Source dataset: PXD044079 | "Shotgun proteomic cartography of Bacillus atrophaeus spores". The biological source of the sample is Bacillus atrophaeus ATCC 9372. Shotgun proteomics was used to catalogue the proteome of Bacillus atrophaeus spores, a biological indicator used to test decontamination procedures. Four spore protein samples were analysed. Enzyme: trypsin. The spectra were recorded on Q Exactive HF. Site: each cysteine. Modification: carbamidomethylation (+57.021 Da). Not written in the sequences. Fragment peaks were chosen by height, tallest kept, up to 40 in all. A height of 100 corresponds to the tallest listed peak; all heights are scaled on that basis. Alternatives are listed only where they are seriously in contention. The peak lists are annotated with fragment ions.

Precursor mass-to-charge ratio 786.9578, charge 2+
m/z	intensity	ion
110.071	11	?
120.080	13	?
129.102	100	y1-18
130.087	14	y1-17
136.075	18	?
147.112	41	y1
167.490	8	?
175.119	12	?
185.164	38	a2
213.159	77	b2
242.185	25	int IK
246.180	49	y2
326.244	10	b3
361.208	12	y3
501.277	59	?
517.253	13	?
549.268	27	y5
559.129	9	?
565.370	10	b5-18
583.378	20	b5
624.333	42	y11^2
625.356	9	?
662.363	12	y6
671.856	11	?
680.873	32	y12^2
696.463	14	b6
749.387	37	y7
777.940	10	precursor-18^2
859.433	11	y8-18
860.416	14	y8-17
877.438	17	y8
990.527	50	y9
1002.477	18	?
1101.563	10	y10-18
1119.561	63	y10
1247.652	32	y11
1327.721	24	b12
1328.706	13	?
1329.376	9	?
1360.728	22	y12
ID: VLIKELQSLGMDVK, 99%
Modifications: none | Calculated mass: 1571.8957 Da | Error: +3.4 ppm | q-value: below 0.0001 | Species: Bacillus atrophaeus | Precursor neutral mass: 1571.901 Da | Residues whose order the peaks leave open: V1-L2, G10-M11